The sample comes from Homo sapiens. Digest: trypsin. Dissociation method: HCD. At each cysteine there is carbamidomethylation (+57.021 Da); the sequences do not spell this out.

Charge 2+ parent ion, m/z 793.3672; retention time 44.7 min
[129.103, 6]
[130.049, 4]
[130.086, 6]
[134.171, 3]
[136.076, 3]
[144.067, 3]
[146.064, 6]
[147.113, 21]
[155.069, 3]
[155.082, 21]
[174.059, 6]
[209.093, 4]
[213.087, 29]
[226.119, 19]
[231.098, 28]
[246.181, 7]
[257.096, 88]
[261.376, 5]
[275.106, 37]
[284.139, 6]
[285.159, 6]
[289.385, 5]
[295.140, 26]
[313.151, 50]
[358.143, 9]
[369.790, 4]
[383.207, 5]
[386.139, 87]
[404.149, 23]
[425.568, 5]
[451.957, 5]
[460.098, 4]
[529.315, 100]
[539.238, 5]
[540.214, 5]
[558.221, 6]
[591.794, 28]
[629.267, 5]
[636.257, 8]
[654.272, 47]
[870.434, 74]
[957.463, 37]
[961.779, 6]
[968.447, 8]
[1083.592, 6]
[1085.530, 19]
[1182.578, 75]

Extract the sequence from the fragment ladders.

The 2+ precursor ion, m/z 793.3672, has neutral mass 1584.720 Da.

The y series is read from the C-terminus and starts from water plus a proton (19.018):
y1 147.113: +128.095 = K
y2 246.181: +99.068 = V
y4 529.315: +283.134 = maybe P + W; order not shown
y? 870.434: +341.119 = an unread stretch
y? 957.463: +87.029 = S
y? 1085.530: +128.067 = maybe Q, or A + G; order not shown
y? 1182.578: +97.048 = P
From the last y ion to the whole peptide (MH+): 403.15 = an unread stretch

b series (read from the N-terminus; start 1.007, a proton):
b1 174.059: +173.052 = M with the terminal +42.01
b2 275.106: +101.047 = T
b3 404.149: +129.043 = E
b5 558.221: +154.072 = maybe G + P; order not shown
b6 629.267: +71.046 = A

The complement of y 1085.530 lies 57.02 from b 558.221: G

Putting the steps together: (ac)-MTEPGAS[gap 341.119][gap 283.134]VK. This is not a full sequence.

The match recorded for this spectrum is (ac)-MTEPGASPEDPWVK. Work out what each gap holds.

The gap of 341.119 is PED, calculated 341.122.
The gap of 283.134 is PW, calculated 283.132.
Peptide mass: 1584.713 Da (calculated).

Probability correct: 99%
Fragment assignments: 147.113 y1, 246.181 y2, 529.315 y4, 870.434 y7, 957.463 y8, 1085.530 y10, 1182.578 y11, 591.794 y11++, 174.059 b1, 275.106 b2, 404.149 b3, 558.221 b5, 629.267 b6, 129.103 y1-H2O, 130.086 y1-NH3, 257.096 b2-H2O, 386.139 b3-H2O, 540.214 b5-H2O, 146.064 a1, 155.082 int PG, 213.087 int DP, 226.119 int PGA, 231.098 int TE, 284.139 int PW, 313.151 int PGAS, 383.207 int PWV